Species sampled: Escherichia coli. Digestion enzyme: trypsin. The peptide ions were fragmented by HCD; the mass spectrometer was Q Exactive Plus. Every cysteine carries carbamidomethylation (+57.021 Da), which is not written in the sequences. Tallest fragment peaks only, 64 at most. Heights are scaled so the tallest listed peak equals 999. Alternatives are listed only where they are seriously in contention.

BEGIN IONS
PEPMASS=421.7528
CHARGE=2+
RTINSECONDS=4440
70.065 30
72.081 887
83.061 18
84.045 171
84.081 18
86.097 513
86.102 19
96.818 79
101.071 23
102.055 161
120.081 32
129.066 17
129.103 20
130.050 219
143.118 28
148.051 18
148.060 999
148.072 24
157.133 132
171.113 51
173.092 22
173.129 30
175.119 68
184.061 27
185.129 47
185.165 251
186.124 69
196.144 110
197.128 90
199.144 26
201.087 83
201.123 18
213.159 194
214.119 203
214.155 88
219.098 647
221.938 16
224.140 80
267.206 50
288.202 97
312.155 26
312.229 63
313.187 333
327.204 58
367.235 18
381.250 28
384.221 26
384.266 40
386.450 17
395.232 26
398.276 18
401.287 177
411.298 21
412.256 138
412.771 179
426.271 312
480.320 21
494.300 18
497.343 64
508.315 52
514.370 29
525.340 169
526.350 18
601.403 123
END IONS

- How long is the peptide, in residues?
  Residues: 8.

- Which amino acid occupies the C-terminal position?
  E = glutamate.

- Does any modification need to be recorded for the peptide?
  No modifications to list.

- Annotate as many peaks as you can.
  y1 = 148.060, y2 = 219.098, b2 = 213.159, b3 = 312.229, b4 = 426.271, b5 = 525.340, y1-H2O = 130.050, y2-H2O = 201.087, b5-NH3 = 508.315, a2 = 185.165, a4 = 398.276, a5 = 497.343, int. VA-CO = 143.118, int. VA = 171.113, int. VN-CO = 186.124, int. VV = 199.144, int. VN = 214.119, int. VNV = 313.187, int. IVN = 327.204, int. VNVV = 412.256, immonium V = 72.081, immonium E-H2O = 84.045, immonium L/I = 86.097, immonium E = 102.055

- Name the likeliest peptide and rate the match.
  {"VIVNVVAE": "99%"}